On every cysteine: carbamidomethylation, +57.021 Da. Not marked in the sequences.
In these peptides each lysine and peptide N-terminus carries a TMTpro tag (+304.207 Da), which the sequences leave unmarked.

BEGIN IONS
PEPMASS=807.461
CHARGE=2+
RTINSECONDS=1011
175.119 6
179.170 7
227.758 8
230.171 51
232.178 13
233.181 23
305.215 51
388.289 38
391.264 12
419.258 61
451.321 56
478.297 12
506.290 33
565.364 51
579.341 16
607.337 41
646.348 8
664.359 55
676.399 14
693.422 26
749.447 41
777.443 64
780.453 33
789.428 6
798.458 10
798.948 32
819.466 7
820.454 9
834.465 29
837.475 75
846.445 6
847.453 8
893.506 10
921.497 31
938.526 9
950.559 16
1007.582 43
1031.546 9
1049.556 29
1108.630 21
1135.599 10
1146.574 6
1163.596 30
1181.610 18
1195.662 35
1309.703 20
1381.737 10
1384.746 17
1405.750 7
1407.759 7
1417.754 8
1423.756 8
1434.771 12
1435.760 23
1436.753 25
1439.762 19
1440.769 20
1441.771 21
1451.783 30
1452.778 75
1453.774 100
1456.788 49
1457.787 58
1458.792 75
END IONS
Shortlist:
1. NSTGLGSQNK	near certain, 99%
Modifications: only the fixed ones
Calculated monoisotopic mass: 1612.9030 Da
Explained intensity: 56%
Bonds covered: 9 of 9
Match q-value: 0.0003
Observed mass: 1612.907 Da
Order taken from the database: none
Fragment annotation:
| m/z | ion |
|---|---|
| 305.215 | intact tag |
| 391.264 | a1 |
| 419.258 | b1 |
| 451.321 | y1 |
| 478.297 | a2 |
| 506.290 | b2 |
| 565.364 | y2 |
| 579.341 | a3 |
| 607.337 | b3 |
| 646.348 | b4-H2O |
| 664.359 | b4 |
| 676.399 | y3-NH3 |
| 693.422 | y3 |
| 749.447 | a5 |
| 777.443 | b5 |
| 780.453 | y4 |
| 798.458 | prec-H2O++ |
| 798.948 | prec-NH3++ |
| 819.466 | y5-H2O |
| 820.454 | y5-NH3 |
| 834.465 | b6 |
| 837.475 | y5 |
| 893.506 | a7 |
| 921.497 | b7 |
| 950.559 | y6 |
| 1007.582 | y7 |
| 1031.546 | b8-H2O |
| 1049.556 | b8 |
| 1108.630 | y8 |
| 1135.599 | a9 |
| 1146.574 | b9-NH3 |
| 1163.596 | b9 |
| 1195.662 | y9 |

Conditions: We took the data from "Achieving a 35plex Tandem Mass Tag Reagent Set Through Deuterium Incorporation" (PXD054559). In terms of species, the sample is from Homo sapiens. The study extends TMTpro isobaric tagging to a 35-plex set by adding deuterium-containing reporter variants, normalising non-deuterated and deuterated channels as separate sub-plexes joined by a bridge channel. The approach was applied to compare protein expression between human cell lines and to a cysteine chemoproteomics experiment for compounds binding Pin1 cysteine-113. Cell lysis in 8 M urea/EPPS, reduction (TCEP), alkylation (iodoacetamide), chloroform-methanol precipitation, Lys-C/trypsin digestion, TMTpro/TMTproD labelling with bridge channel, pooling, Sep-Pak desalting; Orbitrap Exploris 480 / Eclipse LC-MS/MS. Sample details: material: cells. Digestion protease: trypsin. Which fragmentation method? HCD.